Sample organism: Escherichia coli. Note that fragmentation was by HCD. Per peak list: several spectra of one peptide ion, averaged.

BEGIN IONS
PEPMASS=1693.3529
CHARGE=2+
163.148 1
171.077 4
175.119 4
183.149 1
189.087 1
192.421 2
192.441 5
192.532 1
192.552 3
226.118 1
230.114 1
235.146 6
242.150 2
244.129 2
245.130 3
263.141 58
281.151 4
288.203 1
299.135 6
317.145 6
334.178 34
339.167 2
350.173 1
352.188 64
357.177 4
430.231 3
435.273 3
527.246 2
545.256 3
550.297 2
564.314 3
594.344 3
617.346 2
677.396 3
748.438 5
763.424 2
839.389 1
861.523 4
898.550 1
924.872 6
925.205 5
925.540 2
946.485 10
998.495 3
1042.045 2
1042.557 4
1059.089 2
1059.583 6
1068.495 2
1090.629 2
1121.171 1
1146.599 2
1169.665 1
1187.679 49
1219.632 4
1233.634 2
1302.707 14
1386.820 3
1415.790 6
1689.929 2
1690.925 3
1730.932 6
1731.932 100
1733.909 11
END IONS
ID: WYTVQVLSKSEDAM[Oxidation]STQLDPTQLAIEFLR
Match probability: 75%
Next best: W[Oxidation]YTVQVLSKSEDAMSTQLDPTQLAIEFLR, probability 15%
The peaks do not settle the modification site.
Identified fragments for the first candidate: y1 at 175.119; y2 at 288.203; internal-STQ-H2O at 299.135; internal-STQ at 317.145; internal-QLD at 357.177; internal-STQL at 430.231; y3 at 435.273; y4 at 564.314; y5 at 677.396; y6 at 748.438; y7 at 861.523; y9 at 1090.629; y10-H2O at 1169.665; y10 at 1187.679; y11 at 1302.707; y12 at 1415.790; y15 at 1731.932